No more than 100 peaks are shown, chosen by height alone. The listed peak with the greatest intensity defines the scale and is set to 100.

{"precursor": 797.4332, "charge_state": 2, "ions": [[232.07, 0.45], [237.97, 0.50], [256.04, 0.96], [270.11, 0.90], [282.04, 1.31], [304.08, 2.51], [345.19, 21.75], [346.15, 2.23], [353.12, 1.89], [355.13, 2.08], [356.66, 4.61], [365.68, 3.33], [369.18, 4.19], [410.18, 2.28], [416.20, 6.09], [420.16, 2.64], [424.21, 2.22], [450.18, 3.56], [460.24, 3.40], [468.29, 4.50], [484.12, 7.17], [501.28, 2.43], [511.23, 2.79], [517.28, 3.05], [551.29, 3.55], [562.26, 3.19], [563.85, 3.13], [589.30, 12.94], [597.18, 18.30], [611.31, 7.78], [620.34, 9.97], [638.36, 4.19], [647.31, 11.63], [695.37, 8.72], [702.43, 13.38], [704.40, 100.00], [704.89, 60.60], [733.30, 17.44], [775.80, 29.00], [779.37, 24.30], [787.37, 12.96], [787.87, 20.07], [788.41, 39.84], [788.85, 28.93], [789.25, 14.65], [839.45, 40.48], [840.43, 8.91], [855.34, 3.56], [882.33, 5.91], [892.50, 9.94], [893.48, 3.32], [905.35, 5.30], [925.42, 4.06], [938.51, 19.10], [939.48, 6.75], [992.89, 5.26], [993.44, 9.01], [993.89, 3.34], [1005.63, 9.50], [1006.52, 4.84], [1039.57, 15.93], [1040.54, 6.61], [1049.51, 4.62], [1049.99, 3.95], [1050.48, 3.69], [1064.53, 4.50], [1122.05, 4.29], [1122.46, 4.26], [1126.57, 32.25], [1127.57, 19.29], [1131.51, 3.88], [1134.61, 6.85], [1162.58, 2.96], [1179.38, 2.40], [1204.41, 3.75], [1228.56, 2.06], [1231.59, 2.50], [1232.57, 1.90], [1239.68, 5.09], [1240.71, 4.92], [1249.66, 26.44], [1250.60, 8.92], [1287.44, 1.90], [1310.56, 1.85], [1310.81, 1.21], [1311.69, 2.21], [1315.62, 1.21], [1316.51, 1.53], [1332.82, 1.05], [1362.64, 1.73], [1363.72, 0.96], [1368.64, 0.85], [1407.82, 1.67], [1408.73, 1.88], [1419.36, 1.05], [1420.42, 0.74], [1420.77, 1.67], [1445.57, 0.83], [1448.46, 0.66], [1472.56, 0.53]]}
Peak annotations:
y3: 345.19
y4: 460.24
y5: 589.30
y6: 702.43
y7: 839.45
y8: 938.51
y9: 1039.57
y10: 1126.57
y10++: 563.85
y11: 1239.68
y11++: 620.34
y13++: 704.40
b4: 355.13
b5: 468.29
b9: 892.50
b10: 1005.63
b11: 1134.61
b12: 1249.66
y13-H2O++: 695.37
b7-H2O: 638.36
b12-H2O: 1231.59
precursor-H2O++: 788.41
y7 isotope: 840.43
b9 isotope: 893.48
y8 isotope: 939.48
b10 isotope: 1006.52
y9 isotope: 1040.54
y10 isotope: 1127.57
b12-H2O isotope: 1232.57
y11 isotope: 1240.71
b12 isotope: 1250.60
Likeliest peptide: VSPALSTVHIEDIGR [0.99]
Mods: none
Error: -0.2 ppm
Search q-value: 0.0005
Organism: Acidithiobacillus caldus
Precursor neutral mass: 1592.852 Da

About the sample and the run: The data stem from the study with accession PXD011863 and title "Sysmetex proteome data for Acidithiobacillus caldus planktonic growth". Source species: Acidithiobacillus caldus. Proteolysis: trypsin. Acquisition was done on LTQ Orbitrap Elite. MS2 resolution: low (0.5 m/z tolerance).